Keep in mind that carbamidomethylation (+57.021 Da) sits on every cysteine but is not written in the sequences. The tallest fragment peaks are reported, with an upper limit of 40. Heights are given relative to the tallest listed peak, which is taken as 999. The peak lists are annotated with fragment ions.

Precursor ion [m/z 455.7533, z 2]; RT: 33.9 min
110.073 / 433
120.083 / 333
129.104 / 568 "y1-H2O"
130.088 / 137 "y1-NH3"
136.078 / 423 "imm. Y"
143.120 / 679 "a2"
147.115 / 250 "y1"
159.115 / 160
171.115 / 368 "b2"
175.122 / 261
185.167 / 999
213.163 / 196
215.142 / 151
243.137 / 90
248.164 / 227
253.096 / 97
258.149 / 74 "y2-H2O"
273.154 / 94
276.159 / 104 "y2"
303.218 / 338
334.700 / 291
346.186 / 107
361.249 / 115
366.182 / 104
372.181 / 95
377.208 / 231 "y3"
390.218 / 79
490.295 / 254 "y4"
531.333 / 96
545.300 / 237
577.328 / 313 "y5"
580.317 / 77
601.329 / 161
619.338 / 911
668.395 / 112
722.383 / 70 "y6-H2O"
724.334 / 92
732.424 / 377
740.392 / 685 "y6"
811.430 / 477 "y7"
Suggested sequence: VAYSLTEK [near certain]
PTMs: none | Molecular formula: C41H67N9O14 | Backbone bonds with an ion: 7 of 7 | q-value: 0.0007

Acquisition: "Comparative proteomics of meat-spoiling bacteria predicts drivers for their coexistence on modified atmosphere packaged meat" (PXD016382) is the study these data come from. Experimental condition: material: bacterial cells; medium: meat simulation medium; time: exponential growth phase. The proteins had been digested by trypsin. How were the spectra acquired? On Q Exactive HF-X, using HCD.